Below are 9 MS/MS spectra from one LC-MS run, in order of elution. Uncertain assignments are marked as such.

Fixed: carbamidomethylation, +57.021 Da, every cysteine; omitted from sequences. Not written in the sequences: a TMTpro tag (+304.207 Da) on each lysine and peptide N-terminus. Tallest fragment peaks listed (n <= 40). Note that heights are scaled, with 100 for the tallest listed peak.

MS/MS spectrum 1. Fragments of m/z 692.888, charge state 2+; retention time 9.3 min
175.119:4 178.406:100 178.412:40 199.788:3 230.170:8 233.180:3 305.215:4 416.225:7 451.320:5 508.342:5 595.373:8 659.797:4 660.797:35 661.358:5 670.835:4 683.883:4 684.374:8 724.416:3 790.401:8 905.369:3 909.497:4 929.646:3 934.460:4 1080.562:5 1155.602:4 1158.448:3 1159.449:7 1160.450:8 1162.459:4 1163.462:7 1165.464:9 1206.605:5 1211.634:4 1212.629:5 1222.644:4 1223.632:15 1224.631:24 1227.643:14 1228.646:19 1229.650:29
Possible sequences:
1. GNGQESGK, good
Modifications: only the fixed ones
Elemental formula: C45[13C]14H99N13[15N]4O20
Calculated monoisotopic mass: 1383.7603 Da
Protein: Rab3 GTPase-activating protein catalytic subunit (RAB3GAP1, Q15042)
Protein positions: 597-604
Stretches of unproven order: G1-N2, G3-Q4
Fragment assignments:
ion	m/z
cleaved tag	305.215
y1	451.320
y2	508.342
y3	595.373
b4	661.358
precursor-18^2+	683.883
precursor-17^2+	684.374
y4	724.416
b5	790.401
y6	909.497
b7	934.460

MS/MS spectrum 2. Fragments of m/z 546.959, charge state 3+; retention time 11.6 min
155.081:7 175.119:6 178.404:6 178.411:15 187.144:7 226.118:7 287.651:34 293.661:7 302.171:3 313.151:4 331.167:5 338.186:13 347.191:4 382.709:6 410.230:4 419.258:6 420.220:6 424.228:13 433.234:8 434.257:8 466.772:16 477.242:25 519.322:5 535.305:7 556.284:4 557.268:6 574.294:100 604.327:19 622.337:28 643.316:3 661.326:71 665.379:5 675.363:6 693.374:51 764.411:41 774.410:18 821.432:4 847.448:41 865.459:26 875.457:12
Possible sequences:
1. ETSAATLSPGASSR, firm
Modifications: only the fixed ones
Elemental formula: C61[13C]7H116N18[15N]2O26
Calculated monoisotopic mass: 1637.8545 Da
Protein: Testis-expressed protein 264 (TEX264, Q9Y6I9)
Protein positions: 237-250
Stretches of unproven order: A11-S13
Fragment assignments:
ion	m/z
int(PG)	155.081
y1	175.119
int(PGA)	226.118
y6^2+	287.651
int(TLS)	302.171
int(SPGA)	313.151
y7^2+	331.167
y4	420.220
b1	434.257
y5	477.242
b2	535.305
y6-18	556.284
y6-17	557.268
y6	574.294
b3-18	604.327
b3	622.337
y7-18	643.316
y7	661.326
a4	665.379
b4-18	675.363
b4	693.374
b5	764.411
y8	774.410
b6-18	847.448
b6	865.459
y9	875.457

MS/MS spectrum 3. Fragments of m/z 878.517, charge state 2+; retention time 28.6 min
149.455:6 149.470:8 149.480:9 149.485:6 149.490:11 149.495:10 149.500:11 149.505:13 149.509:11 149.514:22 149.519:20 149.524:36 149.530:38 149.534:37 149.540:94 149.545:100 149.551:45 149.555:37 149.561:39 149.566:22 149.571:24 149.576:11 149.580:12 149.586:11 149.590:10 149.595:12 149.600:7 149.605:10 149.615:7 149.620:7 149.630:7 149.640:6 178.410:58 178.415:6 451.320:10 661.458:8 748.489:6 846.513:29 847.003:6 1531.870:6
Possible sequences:
1. AQGAIAM[Oxidation]ASIAK, tentative
Fragment assignments:
ion	m/z
y1	451.320
precursor-64^2+	846.513

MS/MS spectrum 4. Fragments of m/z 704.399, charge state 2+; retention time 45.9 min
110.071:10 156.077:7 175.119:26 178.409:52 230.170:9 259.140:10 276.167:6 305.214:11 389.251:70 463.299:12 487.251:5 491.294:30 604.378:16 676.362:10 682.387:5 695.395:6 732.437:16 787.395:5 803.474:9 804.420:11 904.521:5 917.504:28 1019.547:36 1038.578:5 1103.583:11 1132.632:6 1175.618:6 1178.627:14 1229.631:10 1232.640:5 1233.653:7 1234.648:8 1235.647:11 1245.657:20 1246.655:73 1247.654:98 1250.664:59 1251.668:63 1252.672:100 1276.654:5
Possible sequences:
1. WLQATDLTR, firm
Modifications: only the fixed ones
Elemental formula: C57[13C]7H103N15[15N]2O18
Calculated monoisotopic mass: 1406.7843 Da
Protein: E3 ubiquitin-protein ligase UBR2 (UBR2, Q8IWV8)
Protein positions: 28-36
Stretches of unproven order: none
Fragment assignments:
ion	m/z
y1	175.119
y2-17	259.140
y2	276.167
cleaved tag	305.214
y3	389.251
a1	463.299
y4-17	487.251
b1	491.294
b2	604.378
y6	676.362
precursor-18^2+	695.395
b3	732.437
y7-17	787.395
b4	803.474
y7	804.420
b5	904.521
y8	917.504
b6	1019.547
b7	1132.632

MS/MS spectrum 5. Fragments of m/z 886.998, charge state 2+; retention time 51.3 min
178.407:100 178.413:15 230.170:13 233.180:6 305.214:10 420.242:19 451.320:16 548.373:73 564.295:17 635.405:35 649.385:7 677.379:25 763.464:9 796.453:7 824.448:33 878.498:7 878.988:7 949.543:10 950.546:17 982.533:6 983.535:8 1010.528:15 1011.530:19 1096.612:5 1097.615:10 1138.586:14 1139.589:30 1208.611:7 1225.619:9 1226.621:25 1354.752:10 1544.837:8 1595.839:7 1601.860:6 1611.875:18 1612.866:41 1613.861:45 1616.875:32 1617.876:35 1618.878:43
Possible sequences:
1. DGSLFWQSPK, firm
Modifications: only the fixed ones
Elemental formula: C70[13C]14H127N15[15N]4O22
Calculated monoisotopic mass: 1771.9754 Da
Protein: Ubiquitin-like modifier-activating enzyme 6 (UBA6, A0AVT1)
Protein positions: 730-739
Stretches of unproven order: G2-S3
Fragment assignments:
ion	m/z
cleaved tag	305.214
b1	420.242
y1	451.320
y2	548.373
b3	564.295
y3	635.405
a4	649.385
b4	677.379
y4	763.464
a5	796.453
b5	824.448
y5	949.543
a6	982.533
b6	1010.528
b6 M+1	1011.530
y6	1096.612
b7	1138.586
b8	1225.619

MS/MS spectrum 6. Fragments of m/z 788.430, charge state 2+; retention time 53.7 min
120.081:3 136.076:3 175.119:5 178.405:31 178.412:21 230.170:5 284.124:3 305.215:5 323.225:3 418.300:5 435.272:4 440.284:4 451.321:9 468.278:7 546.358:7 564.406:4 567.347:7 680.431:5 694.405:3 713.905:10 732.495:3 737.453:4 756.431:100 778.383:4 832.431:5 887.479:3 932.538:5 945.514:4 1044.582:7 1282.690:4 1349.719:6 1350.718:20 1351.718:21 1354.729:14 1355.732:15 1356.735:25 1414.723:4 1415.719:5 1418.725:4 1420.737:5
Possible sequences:
1. YVLGM[Oxidation]QELFR, good
Modifications: oxidation on M5
Elemental formula: C66[13C]7H115N15[15N]2O19S
Calculated monoisotopic mass: 1574.8451 Da
Protein: THO complex subunit 3 (THOC3, Q96J01)
Protein positions: 34-43
Stretches of unproven order: M5-E7, L8-F9
Fragment assignments:
ion	m/z
imm F	120.081
imm Y	136.076
y1	175.119
cleaved tag	305.215
y3	435.272
a1	440.284
b1	468.278
b2	567.347
b3	680.431
b4	737.453
precursor-64^2+	756.431
y7-64	832.431
y8-64	945.514
y9-64	1044.582

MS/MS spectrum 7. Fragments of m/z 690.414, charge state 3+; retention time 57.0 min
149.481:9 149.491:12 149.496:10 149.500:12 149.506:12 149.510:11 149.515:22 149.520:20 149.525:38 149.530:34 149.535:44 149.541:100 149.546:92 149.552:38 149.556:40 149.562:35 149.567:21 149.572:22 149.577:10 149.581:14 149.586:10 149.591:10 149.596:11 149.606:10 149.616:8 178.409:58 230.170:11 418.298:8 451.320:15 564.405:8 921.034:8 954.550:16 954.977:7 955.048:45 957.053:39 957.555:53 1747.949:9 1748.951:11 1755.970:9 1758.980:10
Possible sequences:
1. ISLRPEVENYLK, good
Modifications: only the fixed ones
Elemental formula: C82[13C]14H159N19[15N]4O26
Calculated monoisotopic mass: 2068.2178 Da
Protein: tRNA (cytosine(72)-C(5))-methyltransferase NSUN6 (NSUN6, Q8TEA1)
Protein positions: 7-18
Stretches of unproven order: S2-Y10
Fragment assignments:
ion	m/z
b1	418.298
y1	451.320
y2	564.405

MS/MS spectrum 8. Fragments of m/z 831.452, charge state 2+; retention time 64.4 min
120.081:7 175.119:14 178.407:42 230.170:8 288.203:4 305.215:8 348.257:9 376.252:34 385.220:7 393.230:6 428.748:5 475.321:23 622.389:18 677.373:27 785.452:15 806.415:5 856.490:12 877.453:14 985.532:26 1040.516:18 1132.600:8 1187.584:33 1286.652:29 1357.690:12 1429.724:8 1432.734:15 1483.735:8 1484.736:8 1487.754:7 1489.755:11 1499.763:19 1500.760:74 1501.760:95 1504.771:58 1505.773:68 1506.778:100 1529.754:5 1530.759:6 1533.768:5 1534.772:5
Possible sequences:
1. AVFYAEFQNIR, firm
Modifications: only the fixed ones
Elemental formula: C72[13C]7H117N17[15N]2O20
Calculated monoisotopic mass: 1660.8898 Da
Protein: Transmembrane protein 87A (TMEM87A, Q8NBN3)
Protein positions: 274-284
Stretches of unproven order: Q8-N9
Fragment assignments:
ion	m/z
imm F	120.081
y1	175.119
y2	288.203
cleaved tag	305.215
a1	348.257
b1	376.252
y3-17	385.220
b2	475.321
b3	622.389
y5	677.373
b4	785.452
y6	806.415
b5	856.490
y7	877.453
b6	985.532
y8	1040.516
b7	1132.600
y9	1187.584
y10	1286.652

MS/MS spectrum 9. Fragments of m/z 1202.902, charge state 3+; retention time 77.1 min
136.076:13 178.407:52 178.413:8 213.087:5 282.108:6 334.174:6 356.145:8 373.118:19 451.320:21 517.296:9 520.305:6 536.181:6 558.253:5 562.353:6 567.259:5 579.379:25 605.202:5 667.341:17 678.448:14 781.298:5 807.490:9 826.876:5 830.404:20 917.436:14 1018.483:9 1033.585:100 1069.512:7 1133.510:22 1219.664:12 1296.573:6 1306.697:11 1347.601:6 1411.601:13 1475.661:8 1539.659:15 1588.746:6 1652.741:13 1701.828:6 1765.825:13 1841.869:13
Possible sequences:
1. SQM[Oxidation]YSTDYDQILPDCYSWPEEVQK, firm
Modifications: oxidation on M3
Elemental formula: C147[13C]14H238N32[15N]4O53S2
Calculated monoisotopic mass: 3605.6827 Da
Protein: NADP-dependent malic enzyme (ME1, P48163)
Protein positions: 542-565
Stretches of unproven order: S1-Q2, P13-Y16, P19-E20
Fragment assignments:
ion	m/z
imm Y	136.076
int(PD)	213.087
int(PEE)	356.145
int(PDC)	373.118
y1	451.320
y6^2+	517.296
b2	520.305
int(PDCY)	536.181
y2-17	562.353
y2	579.379
b3	667.341
y3	678.448
y4	807.490
b4	830.404
b5	917.436
b6	1018.483
y6	1033.585
b7-64	1069.512
b7	1133.510
y7	1219.664
b8	1296.573
y8	1306.697
b9-64	1347.601
b9	1411.601
b10-64	1475.661
b10	1539.659
b11-64	1588.746
b11	1652.741
b12-64	1701.828
b12	1765.825
y12	1841.869

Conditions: The sample originates from Homo sapiens. The sample: strain: HCT116; material: cell lysate; extract: soluble fraction after 48-58 °C heat gradient; multiplexed treatments: water control, O-acetyl-ADP-ribose, ADP-ribose, nicotinamide, NAD, AMP (1 mM each). Peptides were produced with trypsin as the protease. Recorded with HCD fragmentation (instrument: Orbitrap Fusion Lumos).